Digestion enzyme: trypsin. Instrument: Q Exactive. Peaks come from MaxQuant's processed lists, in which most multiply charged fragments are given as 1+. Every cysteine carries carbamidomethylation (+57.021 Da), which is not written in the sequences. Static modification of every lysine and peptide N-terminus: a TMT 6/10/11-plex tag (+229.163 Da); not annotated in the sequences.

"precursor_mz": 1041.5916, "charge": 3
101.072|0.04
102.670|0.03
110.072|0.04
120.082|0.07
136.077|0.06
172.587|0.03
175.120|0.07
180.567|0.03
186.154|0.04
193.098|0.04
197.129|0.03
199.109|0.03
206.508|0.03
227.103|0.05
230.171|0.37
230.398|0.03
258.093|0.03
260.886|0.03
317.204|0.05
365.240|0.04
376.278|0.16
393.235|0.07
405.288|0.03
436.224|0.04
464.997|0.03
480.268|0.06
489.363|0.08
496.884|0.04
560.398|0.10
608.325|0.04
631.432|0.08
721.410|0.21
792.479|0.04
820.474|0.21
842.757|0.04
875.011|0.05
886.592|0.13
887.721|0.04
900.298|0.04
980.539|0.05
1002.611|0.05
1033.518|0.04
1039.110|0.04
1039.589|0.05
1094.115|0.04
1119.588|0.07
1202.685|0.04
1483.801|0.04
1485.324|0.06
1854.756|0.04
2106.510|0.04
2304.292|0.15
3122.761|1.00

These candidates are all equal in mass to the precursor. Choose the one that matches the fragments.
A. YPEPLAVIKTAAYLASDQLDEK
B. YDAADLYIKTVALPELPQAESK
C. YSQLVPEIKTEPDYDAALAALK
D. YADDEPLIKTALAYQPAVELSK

Selected: C, YSQLVPEIKTEPDYDAALAALK. Matches (b and y ions) = 2 for A, 2 for B, 11 for C and 3 for D.

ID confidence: 99%
What each peak is:
- prec, 3122.761
- tag ion, 230.171
- b4, 721.410
- b5, 820.474
- y1, 376.278
- y7, 886.592
- y3, 560.398
- y2, 489.363
- y4, 631.432
- b1, 393.235
- imm Y, 136.077
- b2, 480.268
- b3, 608.325
- a5, 792.479
- a1, 365.240
- y15++, 1039.110
- imm Q, 101.072